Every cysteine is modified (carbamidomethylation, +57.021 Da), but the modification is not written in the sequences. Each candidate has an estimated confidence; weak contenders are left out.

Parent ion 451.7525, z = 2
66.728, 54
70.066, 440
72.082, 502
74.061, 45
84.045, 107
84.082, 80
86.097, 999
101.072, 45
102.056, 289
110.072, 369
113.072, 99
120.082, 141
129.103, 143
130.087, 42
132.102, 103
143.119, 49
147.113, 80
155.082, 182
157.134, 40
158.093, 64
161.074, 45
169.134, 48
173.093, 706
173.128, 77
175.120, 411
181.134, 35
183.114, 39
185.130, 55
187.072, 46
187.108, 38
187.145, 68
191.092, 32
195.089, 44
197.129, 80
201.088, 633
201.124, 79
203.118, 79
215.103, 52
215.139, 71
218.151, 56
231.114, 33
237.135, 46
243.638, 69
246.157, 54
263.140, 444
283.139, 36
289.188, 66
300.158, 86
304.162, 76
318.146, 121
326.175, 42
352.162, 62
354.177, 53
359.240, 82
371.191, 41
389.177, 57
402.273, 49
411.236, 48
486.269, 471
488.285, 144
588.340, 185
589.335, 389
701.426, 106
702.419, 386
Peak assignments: y1 +R at 175.12, y2 +A at 246.16, y3 +I at 359.24, y4 +E at 488.29, y5 +T at 589.34, y6 +L at 702.42, b2 +AE at 201.09, y1-17 at 158.09, a2 at 173.09, immonium T at 74.06, immonium E-18 at 84.05, immonium L/I at 86.10, immonium E at 102.06
Shortlist: {"AELTEIAR": "low, 60%", "AELTELAR": "low, 40%"}
Mass alone cannot separate the I and L versions.
Observed mass: 901.490 Da

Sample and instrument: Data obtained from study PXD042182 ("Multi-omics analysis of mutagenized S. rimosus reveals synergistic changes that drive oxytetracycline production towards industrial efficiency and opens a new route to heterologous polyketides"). Sample organism: Streptomyces rimosus subsp. rimosus. Sample details: material: cells. Protease for the digest: trypsin. Tandem mass spectra were obtained on Q Exactive HF. Fragments with a clear isotope pattern were recalculated as singly charged ions.